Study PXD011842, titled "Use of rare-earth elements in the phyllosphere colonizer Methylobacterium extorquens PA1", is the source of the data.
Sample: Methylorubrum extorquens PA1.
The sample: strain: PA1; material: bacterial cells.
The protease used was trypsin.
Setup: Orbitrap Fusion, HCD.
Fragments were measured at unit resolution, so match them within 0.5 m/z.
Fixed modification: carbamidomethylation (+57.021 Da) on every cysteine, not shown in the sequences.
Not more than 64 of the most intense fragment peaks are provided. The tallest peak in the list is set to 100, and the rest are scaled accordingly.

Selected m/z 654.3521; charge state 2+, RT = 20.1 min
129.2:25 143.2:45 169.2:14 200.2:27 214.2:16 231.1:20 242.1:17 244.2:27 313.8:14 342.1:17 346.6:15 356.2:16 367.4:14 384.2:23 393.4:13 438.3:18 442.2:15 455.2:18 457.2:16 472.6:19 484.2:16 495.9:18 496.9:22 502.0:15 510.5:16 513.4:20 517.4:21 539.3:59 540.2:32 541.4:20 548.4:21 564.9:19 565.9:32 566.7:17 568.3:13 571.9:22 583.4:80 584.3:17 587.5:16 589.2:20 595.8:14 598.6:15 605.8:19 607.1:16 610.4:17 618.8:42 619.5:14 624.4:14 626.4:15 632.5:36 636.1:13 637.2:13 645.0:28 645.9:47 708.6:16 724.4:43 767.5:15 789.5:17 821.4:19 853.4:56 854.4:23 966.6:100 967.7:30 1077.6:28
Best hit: AAAQLEGSKGFTK (0.98)
Monoisotopic mass: 1306.6881 Da | Precursor error: +1.2 ppm | Matched intensity: 37% | Cleavages seen: 6 of 12 | From protein: Phosphoribosylamine--glycine ligase (purD, A0AAX3WDQ7) | Residues: 100-112 | Species: Methylorubrum extorquens | Neutral mass: 1306.690 Da | Order not shown by the fragments: G7-K13
Annotation: y1-H2O+ 129.2, b2+ 143.2, b3+ 214.2, y2-NH3+ 231.1, b4+ 342.1, b5-NH3+ 438.3, b5+ 455.2, y11++ 583.4, y12++ 618.8, b7-NH3+ 624.4, y7+ 724.4, y8+ 853.4, y8+ 13C 854.4, y9+ 966.6, y9+ 13C 967.7, y10-NH3+ 1077.6